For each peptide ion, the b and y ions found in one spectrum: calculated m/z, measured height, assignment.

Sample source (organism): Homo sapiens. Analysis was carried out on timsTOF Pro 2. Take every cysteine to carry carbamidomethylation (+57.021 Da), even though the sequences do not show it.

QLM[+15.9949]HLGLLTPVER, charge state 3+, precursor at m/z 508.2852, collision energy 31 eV
242.150	43	b(2)
250.645	45	y(4)^2
403.230	52	y(3)
500.283	100	y(4)
512.286	17	b(9)^2
526.244	40	b(4)
601.330	31	y(5)
696.350	23	b(6)
714.414	24	y(6)
809.434	31	b(7)
827.499	21	y(7)
884.520	19	y(8)
997.604	26	y(9)

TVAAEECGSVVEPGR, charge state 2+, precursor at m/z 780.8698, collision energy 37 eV
329.193	80	y(3)
343.198	83	b(4)
458.236	84	y(4)
472.240	53	b(5)
557.304	100	y(5)
601.283	49	b(6)
656.373	61	y(6)
743.405	55	y(7)
800.426	73	y(8)
818.335	78	b(8)
905.367	70	b(9)
960.457	79	y(9)
1004.435	15	b(10)
1089.499	51	y(10)
1103.504	88	b(11)
1218.542	38	y(11)
1232.546	42	b(12)
1289.579	66	y(12)
1360.616	59	y(13)

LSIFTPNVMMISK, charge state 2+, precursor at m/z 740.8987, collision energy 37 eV
234.145	57	y(2)
461.276	52	b(4)
562.324	35	b(5)
609.310	49	y(5)
708.378	50	y(6)
822.421	45	y(7)
919.474	100	y(8)
1020.522	37	y(9)
1167.590	52	y(10)
1247.653	38	b(11)
1367.706	4	y(12)

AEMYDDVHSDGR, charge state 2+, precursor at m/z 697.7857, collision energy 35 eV
332.127	95	b(3)
347.167	100	y(3)
571.258	74	y(5)
900.381	72	y(8)
1063.444	69	y(9)

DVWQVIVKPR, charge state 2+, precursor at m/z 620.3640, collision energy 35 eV
272.172	37	y(2)
400.267	27	y(3)
401.182	40	b(3)
499.335	25	y(4)
529.241	60	b(4)
612.419	59	y(5)
628.309	23	b(5)
711.488	100	y(6)
741.393	33	b(6)
839.546	53	y(7)
840.461	28	b(7)
1025.625	18	y(8)

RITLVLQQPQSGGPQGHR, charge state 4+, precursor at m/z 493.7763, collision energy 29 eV
297.659	43	y(5)^2
312.178	39	y(2)
348.742	46	b(6)^2
369.199	33	y(3)
371.240	36	b(3)
484.324	100	b(4)
497.258	38	y(4)
510.752	98	y(10)^2
583.393	53	b(5)
594.311	28	y(5)
651.332	37	y(6)
696.477	44	b(6)
708.354	42	y(7)
795.386	18	y(8)
824.535	34	b(7)
923.444	37	y(9)
1020.497	24	y(10)

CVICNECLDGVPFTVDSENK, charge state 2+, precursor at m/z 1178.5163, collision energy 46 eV
373.190	55	b(3)
477.230	55	y(4)
533.221	43	b(4)
592.257	100	y(5)
647.264	55	b(5)
691.326	66	y(6)
776.307	78	b(6)
792.373	30	y(7)
1036.495	57	y(9)
1049.421	43	b(8)
1221.470	54	b(10)
1320.538	43	b(11)

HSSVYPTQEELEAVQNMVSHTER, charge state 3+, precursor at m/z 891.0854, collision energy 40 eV
405.209	81	y(3)
411.199	64	b(4)
430.208	56	y(7)^2
542.268	48	y(4)
551.259	82	y(9)^2
574.262	100	b(5)
579.757	21	b(10)^2
629.300	50	y(5)
700.820	33	b(12)^2
700.833	81	y(12)^2
728.369	32	y(6)
736.339	68	b(13)^2
772.362	31	b(7)
859.409	39	y(7)
886.418	62	y(15)^2
900.421	82	b(8)
973.452	35	y(8)
1029.464	50	b(9)
1049.497	66	y(18)^2
1101.511	71	y(9)
1158.506	31	b(10)
1180.563	34	y(20)^2
1200.579	39	y(10)
1267.595	46	y(22)^2
1271.590	24	b(11)
1271.616	47	y(11)

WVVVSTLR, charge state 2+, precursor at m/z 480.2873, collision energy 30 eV
286.155	25	b(2)
288.203	27	y(2)
385.223	27	b(3)
389.251	21	y(3)
476.283	19	y(4)
571.324	26	b(5)
575.351	44	y(5)
674.420	100	y(6)
773.488	58	y(7)

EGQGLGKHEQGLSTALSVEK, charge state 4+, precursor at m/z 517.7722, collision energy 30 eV
276.155	35	y(2)
315.130	34	b(3)
374.216	45	y(7)^2
375.224	25	y(3)
404.209	45	b(8)^2
462.256	100	y(4)
542.257	23	b(6)
561.270	46	b(11)^2
575.340	43	y(5)
646.377	62	y(6)
661.328	62	b(13)^2
747.371	30	b(15)^2
747.425	51	y(7)
807.411	11	b(8)
834.457	45	y(8)
936.453	29	b(9)

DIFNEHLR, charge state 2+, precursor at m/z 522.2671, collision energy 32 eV
288.203	53	y(2)
425.262	45	y(3)
490.230	35	b(4)
554.305	75	y(4)
619.272	44	b(5)
668.347	78	y(5)
756.331	44	b(6)
815.416	100	y(6)
869.415	29	b(7)

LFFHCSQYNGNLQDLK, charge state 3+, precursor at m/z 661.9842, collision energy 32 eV
260.197	41	y(2)
375.224	100	y(3)
460.708	63	b(7)^2
503.282	52	y(4)
532.772	65	y(9)^2
542.239	63	b(8)^2
545.287	61	b(4)
616.366	70	y(5)
627.772	35	b(10)^2
684.793	70	b(11)^2
705.318	50	b(5)
730.409	53	y(6)
787.431	68	y(7)
788.862	60	y(13)^2
792.350	42	b(6)
805.364	56	b(13)^2
862.396	41	y(14)^2
901.474	52	y(8)
919.420	36	b(15)^2
920.408	84	b(7)
1064.537	40	y(9)
1083.472	28	b(8)
1254.536	40	b(10)